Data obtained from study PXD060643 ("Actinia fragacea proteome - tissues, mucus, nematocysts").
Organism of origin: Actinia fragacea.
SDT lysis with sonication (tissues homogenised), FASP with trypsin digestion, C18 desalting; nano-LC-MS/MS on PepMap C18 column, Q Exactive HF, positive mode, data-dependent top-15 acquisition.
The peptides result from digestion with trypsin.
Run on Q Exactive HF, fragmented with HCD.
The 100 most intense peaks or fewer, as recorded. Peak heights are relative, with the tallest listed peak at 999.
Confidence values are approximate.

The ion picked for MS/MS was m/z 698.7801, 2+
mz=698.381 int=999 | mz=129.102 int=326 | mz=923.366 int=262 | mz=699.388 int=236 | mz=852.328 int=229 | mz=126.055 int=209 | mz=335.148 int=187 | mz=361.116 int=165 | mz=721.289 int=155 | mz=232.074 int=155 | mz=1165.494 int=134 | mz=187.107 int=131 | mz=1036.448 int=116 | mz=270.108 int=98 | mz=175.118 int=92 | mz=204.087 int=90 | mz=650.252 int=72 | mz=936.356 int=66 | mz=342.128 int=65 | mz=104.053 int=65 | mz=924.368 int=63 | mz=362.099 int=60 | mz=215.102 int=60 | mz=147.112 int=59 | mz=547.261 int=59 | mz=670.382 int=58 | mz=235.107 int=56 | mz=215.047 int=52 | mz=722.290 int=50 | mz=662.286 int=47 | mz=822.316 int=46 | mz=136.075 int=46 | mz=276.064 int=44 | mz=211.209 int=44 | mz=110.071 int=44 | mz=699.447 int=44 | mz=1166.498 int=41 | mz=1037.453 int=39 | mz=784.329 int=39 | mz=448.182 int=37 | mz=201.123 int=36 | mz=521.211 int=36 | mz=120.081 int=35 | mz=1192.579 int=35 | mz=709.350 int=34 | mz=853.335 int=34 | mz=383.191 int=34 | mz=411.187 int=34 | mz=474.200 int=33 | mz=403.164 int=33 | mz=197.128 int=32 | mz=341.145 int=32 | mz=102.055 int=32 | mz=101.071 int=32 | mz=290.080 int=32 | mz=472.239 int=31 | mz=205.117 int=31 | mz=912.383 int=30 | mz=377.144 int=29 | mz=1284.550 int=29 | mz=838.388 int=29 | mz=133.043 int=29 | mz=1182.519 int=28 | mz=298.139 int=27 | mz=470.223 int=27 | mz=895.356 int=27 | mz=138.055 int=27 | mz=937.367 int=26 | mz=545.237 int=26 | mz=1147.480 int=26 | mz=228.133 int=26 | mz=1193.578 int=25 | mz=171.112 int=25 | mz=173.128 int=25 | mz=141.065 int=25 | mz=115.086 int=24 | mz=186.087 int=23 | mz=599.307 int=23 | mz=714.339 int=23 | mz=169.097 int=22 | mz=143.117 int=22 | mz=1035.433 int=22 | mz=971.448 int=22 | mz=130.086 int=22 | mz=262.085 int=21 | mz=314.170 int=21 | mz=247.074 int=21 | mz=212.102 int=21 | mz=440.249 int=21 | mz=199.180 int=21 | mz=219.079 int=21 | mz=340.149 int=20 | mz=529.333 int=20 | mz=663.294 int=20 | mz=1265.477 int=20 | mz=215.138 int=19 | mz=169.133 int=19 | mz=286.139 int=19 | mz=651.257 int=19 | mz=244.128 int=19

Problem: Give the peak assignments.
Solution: 175.118 [y1+ +R], 335.148 [y2+ +C[Carbamidomethyl]], 521.211 [y4+ +AD], 650.252 [y5+ +E], 721.289 [y6+ +A], 852.328 [y7+ +M], 923.366 [y8+ +A], 1036.448 [y9+ +L], 1165.494 [y10+ +E], 232.074 [b2+ +AC[Carbamidomethyl]], 361.116 [b3+ +E], 474.200 [b4+ +L], 545.237 [b5+ +A], 1147.480 [y10-H2O+], 314.170 [internal ELA], 403.164 [internal C[Carbamidomethyl]EL], 102.055 [Imm-E], 104.053 [Imm-M], 133.043 [Imm-C(cam)], 651.257 [y5+ iso1], 722.290 [y6+ iso1], 853.335 [y7+ iso1], 924.368 [y8+ iso1], 1037.453 [y9+ iso1], 1166.498 [y10+ iso1]

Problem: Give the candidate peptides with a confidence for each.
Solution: AC[Carbamidomethyl]ELAMAEADC[Carbamidomethyl]R [90%]

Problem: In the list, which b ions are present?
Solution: b2, b3, b4 and b5.

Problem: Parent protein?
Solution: RIB43A-like with coiled-coils protein 2 (LOC116306652, A0A6P8IYK8, Actinia tenebrosa), residues 196 to 207.

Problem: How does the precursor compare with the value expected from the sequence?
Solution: Compared with the calculated m/z (698.7863), the error amounts to -8.9 ppm.